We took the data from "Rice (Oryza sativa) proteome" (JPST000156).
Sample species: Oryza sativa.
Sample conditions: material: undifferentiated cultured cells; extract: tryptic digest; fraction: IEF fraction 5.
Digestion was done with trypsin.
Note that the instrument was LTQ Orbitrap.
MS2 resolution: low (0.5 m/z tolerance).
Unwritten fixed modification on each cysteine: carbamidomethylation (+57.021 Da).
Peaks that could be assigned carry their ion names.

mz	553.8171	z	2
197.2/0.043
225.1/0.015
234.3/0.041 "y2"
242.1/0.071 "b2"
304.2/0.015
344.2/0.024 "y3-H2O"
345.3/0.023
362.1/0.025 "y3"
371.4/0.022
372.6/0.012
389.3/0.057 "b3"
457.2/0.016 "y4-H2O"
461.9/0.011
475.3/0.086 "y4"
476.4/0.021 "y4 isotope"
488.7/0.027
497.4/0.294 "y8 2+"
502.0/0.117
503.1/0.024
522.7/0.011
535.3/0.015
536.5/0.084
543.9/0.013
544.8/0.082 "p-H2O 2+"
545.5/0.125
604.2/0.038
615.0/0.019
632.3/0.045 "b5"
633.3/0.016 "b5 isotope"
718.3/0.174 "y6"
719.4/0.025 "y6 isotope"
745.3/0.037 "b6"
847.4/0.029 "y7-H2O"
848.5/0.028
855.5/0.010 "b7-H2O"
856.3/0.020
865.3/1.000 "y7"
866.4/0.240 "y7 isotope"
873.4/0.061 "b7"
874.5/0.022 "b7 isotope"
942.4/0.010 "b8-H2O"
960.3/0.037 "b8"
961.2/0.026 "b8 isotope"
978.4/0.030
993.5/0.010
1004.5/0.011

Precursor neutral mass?
Take the m/z, subtract 1.00728, multiply what remains by 2, and you get 1105.620 Da.

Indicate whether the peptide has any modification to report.
Nope.

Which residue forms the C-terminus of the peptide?
K (lysine).

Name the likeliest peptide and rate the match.
LKFNELQSK (confidence 0.99)